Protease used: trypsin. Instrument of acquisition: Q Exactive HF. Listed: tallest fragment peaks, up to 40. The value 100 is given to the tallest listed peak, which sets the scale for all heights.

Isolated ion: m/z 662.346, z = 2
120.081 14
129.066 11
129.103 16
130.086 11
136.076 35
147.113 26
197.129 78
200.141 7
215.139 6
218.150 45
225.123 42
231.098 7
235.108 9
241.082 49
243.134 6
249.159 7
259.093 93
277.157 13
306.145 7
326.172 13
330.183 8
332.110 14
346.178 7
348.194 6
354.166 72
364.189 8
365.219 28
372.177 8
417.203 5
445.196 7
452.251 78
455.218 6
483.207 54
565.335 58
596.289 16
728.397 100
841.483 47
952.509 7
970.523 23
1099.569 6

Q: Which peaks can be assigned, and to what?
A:
y_1+ +K	147.113
y_2+ +A	218.150
y_3+ +F	365.219
y_4+ +S	452.251
y_5+ +L	565.335
y_6+ +Y	728.397
y_7+ +L	841.483
y_8+ +E	970.523
y_9+ +E	1099.569
b_2+ +(pyro)-QI	225.123
b_3+ +E	354.166
b_4+ +E	483.207
b_5+ +L	596.289
y_1-H2O+	129.103
y_1-NH3+	130.086
y_2-H2O+	200.141
y_3-NH3+	348.194
y_8-H2O+	952.509
a_2+	197.129
a_3+	326.172
IE-CO internal	215.139
EE-CO internal	231.098
SF internal	235.108
EE-H2O internal	241.082
IE internal	243.134
LY-CO internal	249.159
EE internal	259.093
LY internal	277.157
SFA internal	306.145
YLS-H2O internal	346.178
YLS internal	364.189
IEE internal	372.177
immonium F	120.081
immonium Y	136.076

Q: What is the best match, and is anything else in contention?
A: (pyro)-QIEELYLSFAK (confident, 99%)

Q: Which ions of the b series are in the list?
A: b2, b3, b4 and b5.